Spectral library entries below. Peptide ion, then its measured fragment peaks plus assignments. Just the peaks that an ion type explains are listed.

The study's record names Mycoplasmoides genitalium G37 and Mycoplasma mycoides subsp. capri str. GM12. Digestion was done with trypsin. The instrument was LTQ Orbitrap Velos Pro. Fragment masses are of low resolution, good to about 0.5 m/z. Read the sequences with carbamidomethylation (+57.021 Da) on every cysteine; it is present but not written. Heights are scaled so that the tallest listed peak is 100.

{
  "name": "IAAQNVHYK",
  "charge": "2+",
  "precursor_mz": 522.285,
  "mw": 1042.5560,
  "peak_list": [[185.08,8,"b2"],[256.21,4,"b3"],[310.20,21,"y2"],[384.34,4,"b4"],[430.40,92,"y7²⁺"],[447.29,14,"y3"],[465.90,61,"y8²⁺"],[498.45,4,"b5"],[512.95,100,"parent-H2O²⁺"],[546.37,9,"y4"],[580.38,4,"b6-NH3"],[597.52,4,"b6"],[660.42,25,"y5"],[661.51,11,"y5 iso1"],[734.50,33,"b7"],[735.57,9,"b7 iso1"],[788.50,22,"y6"],[789.63,10,"y6 iso1"],[859.52,71,"y7"],[860.59,31,"y7 iso1"],[897.58,20,"b8"],[898.63,8,"b8 iso1"],[930.57,13,"y8"],[931.62,8,"y8 iso1"]]
}
Confidence: confident, 99%